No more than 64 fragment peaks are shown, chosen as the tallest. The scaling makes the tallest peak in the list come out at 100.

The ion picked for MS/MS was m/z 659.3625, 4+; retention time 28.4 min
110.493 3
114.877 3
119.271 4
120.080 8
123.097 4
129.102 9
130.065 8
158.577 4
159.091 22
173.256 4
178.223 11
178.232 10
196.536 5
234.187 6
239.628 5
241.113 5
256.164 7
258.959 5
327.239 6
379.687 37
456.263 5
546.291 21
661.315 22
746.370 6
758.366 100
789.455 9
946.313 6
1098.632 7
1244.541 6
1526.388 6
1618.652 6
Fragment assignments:
m/z 546.291: y5
m/z 661.315: y6
m/z 758.366: y7
m/z 379.687: y7++
m/z 327.239: b3
m/z 789.455: b16++
m/z 129.102: y1-H2O
m/z 1098.632: b12-H2O
m/z 120.080: imm F
m/z 159.091: imm W
Putative IDs:
  VKVLGSGAFGTVYKGIWIPDGENVK	60%
  something else	40%
Precursor neutral mass: 2633.421 Da

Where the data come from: Taxon: Homo sapiens. The study maps site-specific N-glycosylation of the ErbB2 receptor in gastric cancer cells and asks how ST6Gal1-mediated alpha2,6-sialylation affects trastuzumab sensitivity. ErbB2 was immunoprecipitated from NCI-N87 wild-type and three CRISPR ST6GAL1 knockout clones (two biological replicates), gel-purified and analysed by glycoproteomics. ErbB2 immunoprecipitation, SDS-PAGE, ~185 kDa band excised, reduced, alkylated, in-gel trypsin digestion; nanoLC C18 on Orbitrap Fusion Lumos, top-10 DDA with HexNAc oxonium ion (m/z 204.087) triggered stepped HCD and CID. Recorded for this sample: material: ErbB2 immunoprecipitate, gel band. Digested with trypsin. Ions fragmented via HCD.